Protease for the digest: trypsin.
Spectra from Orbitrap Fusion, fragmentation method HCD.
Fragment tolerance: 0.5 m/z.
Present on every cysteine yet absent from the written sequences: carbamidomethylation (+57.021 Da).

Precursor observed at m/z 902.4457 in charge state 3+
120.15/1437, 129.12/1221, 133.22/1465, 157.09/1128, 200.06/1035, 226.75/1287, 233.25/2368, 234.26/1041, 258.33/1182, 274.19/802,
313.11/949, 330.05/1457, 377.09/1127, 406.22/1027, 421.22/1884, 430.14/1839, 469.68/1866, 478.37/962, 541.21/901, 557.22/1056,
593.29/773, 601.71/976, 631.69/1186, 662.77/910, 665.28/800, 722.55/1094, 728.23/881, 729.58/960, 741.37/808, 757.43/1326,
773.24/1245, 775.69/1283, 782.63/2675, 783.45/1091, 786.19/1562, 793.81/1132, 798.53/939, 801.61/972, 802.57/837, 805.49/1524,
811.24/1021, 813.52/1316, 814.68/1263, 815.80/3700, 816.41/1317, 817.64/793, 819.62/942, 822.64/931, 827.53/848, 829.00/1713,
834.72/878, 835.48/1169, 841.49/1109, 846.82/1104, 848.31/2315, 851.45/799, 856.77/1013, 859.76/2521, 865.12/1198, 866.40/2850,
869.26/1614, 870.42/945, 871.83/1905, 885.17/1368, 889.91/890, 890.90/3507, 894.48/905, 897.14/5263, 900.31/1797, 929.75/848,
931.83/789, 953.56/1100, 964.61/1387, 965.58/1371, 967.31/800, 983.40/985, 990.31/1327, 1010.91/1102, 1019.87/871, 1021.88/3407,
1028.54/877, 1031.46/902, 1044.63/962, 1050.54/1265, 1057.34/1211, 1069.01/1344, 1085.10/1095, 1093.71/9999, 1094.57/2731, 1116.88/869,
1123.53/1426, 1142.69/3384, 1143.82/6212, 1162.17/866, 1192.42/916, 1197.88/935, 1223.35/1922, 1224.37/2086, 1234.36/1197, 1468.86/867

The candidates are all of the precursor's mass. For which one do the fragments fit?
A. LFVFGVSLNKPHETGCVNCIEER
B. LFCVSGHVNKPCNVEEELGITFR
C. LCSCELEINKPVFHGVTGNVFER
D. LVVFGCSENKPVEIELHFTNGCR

Answer: B
Matches among the b and y ions: 6 for A, 17 for B, 9 for C and 5 for D.

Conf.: firm
Matched peaks:
- y5+, 593.29
- y7+, 835.48
- y8+, 964.61
- y13++, 782.63
- y14++, 846.82
- y17++, 1021.88
- y21++, 1223.35
- y21+++, 815.80
- b3+, 421.22
- b7+, 801.61
- b8+, 900.31
- b10+, 1142.69
- b13++, 757.43
- b15++, 871.83
- b18++, 1057.34
- y3-NH3+, 406.22
- a2+, 233.25
- y9+ or y19++, 1093.71
- imm. F, 120.15